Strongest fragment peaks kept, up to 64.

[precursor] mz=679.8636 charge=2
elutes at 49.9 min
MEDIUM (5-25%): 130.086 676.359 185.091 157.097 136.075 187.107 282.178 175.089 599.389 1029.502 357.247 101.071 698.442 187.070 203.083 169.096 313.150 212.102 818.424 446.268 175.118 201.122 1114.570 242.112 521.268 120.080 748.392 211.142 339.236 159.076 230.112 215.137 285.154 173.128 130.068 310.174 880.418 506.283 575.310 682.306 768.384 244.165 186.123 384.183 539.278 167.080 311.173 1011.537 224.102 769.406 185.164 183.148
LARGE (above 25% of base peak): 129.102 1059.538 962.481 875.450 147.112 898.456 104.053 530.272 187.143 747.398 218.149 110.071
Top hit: VSLPSGAATETLGR - confident, 99%
Mods: none
Molecular formula: C57H99N17O21
Theoretical neutral mass: 1357.7201 Da
Precursor mass error: -5.5 ppm
Bonds covered: 10 of 13
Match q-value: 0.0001
Organism: Nitrospira moscoviensis
Labelled peaks: y11 (1059.538) | y10 (962.481) | y9 (875.450) | y11²⁺ (530.272) | y7 (747.398) | y6 (676.359) | b2 (187.107) | b3-H2O (282.178) | b2-H2O (169.096) | internal-PSGA (313.150) | y8 (818.424) | y4 (446.268) | y1 (175.118) | internal-PSG (242.112) | y11-H2O²⁺ (521.268) | y5 (575.310) | internal-PSGAA (384.183) | internal-PSG-H2O (224.102)

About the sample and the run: The sample originates from Nitrospira moscoviensis. Recorded for this sample: run type: fraction series; strain: M-1; genome: NZ_CP011801.1; material: cells; medium: NOB mineral salts medium with nitrite; setting: membrane bioreactor, steady state; extract: soluble protein fraction, high pH reversed-phase fractionated; fraction: high pH fraction 4. Protein digestion was performed with trypsin. Instrument | Q Exactive.